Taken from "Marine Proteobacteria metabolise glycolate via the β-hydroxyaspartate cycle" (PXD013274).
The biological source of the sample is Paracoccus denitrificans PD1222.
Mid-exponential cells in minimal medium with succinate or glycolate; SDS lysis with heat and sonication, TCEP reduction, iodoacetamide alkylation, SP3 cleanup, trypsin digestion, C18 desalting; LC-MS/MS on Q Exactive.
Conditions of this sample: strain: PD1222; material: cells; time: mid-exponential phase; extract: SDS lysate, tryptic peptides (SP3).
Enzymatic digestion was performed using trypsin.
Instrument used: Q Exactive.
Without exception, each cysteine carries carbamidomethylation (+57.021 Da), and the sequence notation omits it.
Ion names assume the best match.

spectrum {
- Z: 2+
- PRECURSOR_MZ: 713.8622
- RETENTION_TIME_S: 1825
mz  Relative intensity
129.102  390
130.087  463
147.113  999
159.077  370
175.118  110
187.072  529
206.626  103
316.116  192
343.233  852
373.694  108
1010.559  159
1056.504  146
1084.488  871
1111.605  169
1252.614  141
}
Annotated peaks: 147.113 is y1 | 1084.488 is b10 | 343.233 is y3 | 187.072 is b2 | 130.087 is y1-NH3 | 129.102 is y1-H2O | 159.077 is a2 | 316.116 is b3 | 1111.605 is y10 | 1010.559 is y9
Possible peptides: {"DAETDGRLPEPVK": 0.90}
Modifications: none; Chemical formula: C60H99N17O23; Monoisotopic mass: 1425.7100 Da; Precursor error: -0.1 ppm; Explained intensity: 89%; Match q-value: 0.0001; From protein: Cobyrinic acid a,c-diamide synthase (Pden_5035, A1BC51); Residues: 62-74; Species: Paracoccus denitrificans; Neutral mass: 1425.710 Da; Residues whose order the peaks leave open: D1-A2, D5-E10, P11-V12